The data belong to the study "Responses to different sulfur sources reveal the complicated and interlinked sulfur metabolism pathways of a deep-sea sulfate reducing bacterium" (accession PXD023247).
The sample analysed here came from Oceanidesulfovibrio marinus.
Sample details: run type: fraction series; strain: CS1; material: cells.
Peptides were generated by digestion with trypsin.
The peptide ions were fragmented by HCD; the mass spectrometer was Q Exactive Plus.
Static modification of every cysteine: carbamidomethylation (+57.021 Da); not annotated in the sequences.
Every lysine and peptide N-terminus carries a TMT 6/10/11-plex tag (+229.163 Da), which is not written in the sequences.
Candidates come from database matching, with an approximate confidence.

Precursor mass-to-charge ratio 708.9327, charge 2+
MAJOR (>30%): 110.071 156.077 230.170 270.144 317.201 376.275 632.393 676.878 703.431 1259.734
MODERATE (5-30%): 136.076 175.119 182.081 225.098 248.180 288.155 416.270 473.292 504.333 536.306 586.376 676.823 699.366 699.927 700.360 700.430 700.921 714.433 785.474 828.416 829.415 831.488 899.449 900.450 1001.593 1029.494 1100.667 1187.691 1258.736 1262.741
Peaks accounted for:
mz,ion
230.170,whole tag
317.201,b1
376.275,y1
416.270,b2
473.292,b3
504.333,y2
586.376,b4
632.393,y4
699.927,p-H2O 2+
700.430,p-H2O 2+ 13C
703.431,y5
714.433,b5
785.474,b6
831.488,y6
1001.593,y8
1100.667,y9
Best hit: SVGLQAGAQK (very high, 99%)
Theoretical neutral mass: 1415.8502 Da | Intensity explained: 44% | Backbone bonds with an ion: 8 of 9 | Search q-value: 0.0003 | Specificity: one end was not made by the enzyme